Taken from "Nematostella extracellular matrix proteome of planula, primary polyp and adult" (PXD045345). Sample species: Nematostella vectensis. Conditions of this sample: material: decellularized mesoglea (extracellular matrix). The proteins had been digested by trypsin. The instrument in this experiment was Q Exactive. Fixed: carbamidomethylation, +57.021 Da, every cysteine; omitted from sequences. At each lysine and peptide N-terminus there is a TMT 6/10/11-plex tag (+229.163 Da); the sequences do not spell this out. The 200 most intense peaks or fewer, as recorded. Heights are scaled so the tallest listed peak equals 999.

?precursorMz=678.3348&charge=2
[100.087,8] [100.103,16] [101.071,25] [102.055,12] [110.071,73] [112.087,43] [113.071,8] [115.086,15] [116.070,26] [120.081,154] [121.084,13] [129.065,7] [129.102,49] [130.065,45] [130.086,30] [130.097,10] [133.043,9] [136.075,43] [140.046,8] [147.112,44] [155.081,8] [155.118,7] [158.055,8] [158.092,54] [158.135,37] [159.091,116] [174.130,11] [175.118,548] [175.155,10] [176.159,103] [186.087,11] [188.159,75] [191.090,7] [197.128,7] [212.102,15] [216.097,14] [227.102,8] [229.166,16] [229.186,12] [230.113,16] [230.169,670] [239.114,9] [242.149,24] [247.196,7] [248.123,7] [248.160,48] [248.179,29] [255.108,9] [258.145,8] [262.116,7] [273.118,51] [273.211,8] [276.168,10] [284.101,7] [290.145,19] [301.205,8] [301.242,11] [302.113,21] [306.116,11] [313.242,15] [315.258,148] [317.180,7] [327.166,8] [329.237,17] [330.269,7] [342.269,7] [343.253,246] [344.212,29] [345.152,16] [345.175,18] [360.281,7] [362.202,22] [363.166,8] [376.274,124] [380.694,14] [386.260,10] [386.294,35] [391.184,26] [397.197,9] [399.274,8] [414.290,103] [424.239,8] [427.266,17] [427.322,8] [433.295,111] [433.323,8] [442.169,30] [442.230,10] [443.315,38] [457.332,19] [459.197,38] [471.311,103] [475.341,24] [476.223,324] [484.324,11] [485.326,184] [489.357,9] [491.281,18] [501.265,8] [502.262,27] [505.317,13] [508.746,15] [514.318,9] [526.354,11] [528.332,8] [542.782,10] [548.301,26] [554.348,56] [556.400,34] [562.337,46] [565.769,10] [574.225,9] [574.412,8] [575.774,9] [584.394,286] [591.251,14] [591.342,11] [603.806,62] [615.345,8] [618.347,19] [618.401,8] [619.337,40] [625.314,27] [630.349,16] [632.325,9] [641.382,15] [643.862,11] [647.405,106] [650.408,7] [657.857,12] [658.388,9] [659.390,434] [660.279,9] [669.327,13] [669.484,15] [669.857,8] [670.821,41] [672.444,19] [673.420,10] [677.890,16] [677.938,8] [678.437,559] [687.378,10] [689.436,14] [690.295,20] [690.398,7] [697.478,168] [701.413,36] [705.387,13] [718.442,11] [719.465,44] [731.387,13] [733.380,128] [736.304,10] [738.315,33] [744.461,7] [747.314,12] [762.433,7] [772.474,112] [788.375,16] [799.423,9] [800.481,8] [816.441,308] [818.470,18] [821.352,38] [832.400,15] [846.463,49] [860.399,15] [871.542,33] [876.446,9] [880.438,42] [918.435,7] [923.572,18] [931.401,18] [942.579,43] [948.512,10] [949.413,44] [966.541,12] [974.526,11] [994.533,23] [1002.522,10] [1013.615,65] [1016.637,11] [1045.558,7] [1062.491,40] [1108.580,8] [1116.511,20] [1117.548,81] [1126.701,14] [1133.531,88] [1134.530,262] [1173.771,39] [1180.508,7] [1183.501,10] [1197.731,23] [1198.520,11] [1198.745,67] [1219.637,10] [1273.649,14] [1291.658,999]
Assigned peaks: immonium Q 101.071 | immonium R-NH3 112.087 | immonium F 120.081 | immonium F+i 121.084 | y1-NH3 158.092 | immonium W 159.091 | y1 175.118 | tag ion 230.169 | y2-NH3 273.118 | y2 290.145 | a1 315.258 | b1 343.253 | a2 443.315 | y3-NH3 459.197 | b2 471.311 | y3 476.223 | b3-CH4SO 554.348 | y4-NH3 574.225 | y4 591.251 | b3 618.347 | precursor-H2O^2 669.327 | b4-CH4SO 701.413 | y5 738.315 | b5-CH4SO 816.441 | y6-CH4SO 821.352 | b5 880.438 | y7-CH4SO 949.413 | b6-CH4SO 1002.522 | b7-CH4SO 1117.548
Possible identities: {"LQM(ox)FDWDR": "near certain, 98%"}
PTMs: oxidation on M3 | Elemental formula: C58[13C]4H91N14[15N]O17S | Monoisotopic mass: 1354.6543 Da | Mass error: +0.6 ppm | Share of listed intensity explained: 34% | Bond coverage: 7 of 7 | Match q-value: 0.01 | Taxon: Nematostella vectensis